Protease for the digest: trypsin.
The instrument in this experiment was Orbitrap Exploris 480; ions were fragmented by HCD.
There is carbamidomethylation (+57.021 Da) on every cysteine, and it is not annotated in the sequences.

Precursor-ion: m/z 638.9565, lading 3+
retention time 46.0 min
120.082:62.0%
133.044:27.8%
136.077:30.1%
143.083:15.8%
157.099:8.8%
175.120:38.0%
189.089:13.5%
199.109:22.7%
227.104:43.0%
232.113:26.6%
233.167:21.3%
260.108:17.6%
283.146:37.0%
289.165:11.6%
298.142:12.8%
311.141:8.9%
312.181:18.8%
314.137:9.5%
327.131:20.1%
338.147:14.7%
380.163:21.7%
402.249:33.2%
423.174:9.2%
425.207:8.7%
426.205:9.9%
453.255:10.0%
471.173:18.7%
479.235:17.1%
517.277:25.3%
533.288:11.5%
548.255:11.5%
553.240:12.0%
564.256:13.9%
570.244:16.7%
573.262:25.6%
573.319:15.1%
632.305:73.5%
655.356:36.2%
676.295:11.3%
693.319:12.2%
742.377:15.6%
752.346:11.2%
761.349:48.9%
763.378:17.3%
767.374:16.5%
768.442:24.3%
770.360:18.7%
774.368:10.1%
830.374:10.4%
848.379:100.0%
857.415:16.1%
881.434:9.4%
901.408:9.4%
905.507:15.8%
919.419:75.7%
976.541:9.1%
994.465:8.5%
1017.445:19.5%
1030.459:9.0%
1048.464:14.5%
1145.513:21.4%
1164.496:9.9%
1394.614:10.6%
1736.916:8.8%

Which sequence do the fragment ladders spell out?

A precursor at m/z 638.9565 with charge 3+ means a neutral mass of 1913.848 Da.

Starting from water plus a proton (19.018), the y series reads from the C-terminus:
y1 175.120: +156.102 = R
y2 289.165: +114.045 = N
y3 402.249: +113.084 = L/I
y4 517.277: +115.028 = D
y5 632.305: +115.028 = D
y6 761.349: +129.044 = E
y7 848.379: +87.030 = S
y8 919.419: +71.040 = A
y9 1048.464: +129.045 = E
y10 1145.513: +97.049 = P
MH+ - last y ion: 769.34 = an unresolved gap

Start at 1.007 (a proton) and follow the b series from the N-terminus:
b2 311.141: +310.134 = a mass that would fit F + Y
b3 471.173: +160.032 = C(+57.02)
b4 570.244: +99.071 = V
b6 770.360: +200.116 = a mass that would fit L/I + S, or T + V

Together the steps give <310.134>CV<200.116>PEASEDDLNR, with each open stretch written as its mass. L is written for L/I.

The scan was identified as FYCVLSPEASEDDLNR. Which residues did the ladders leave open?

FY accounts for the 310.134 gap (calc. 310.132).
LS accounts for the 200.116 gap (calc. 200.116).
Calculated mass 1913.847 Da; observed 1913.848 Da.

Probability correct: 99%
Interpreted peaks: 120.082 is imm. F, 133.044 is imm. C(cam), 136.077 is imm. Y, 175.120 is y1, 199.109 is internal PE-CO, 227.104 is internal PE, 232.113 is internal CV-CO, 260.108 is internal CV, 283.146 is a2, 289.165 is y2, 298.142 is internal PEA, 311.141 is b2, 314.137 is internal SPE, 402.249 is y3, 423.174 is internal YCV, 471.173 is b3, 517.277 is y4, 564.256 is y10-H2O²⁺, 570.244 is b4, 573.262 is y10²⁺, 632.305 is y5, 752.346 is b6-H2O, 761.349 is y6, 770.360 is b6, 830.374 is y7-H2O, 848.379 is y7, 901.408 is y8-H2O, 919.419 is y8, 1030.459 is y9-H2O, 1048.464 is y9, 1145.513 is y10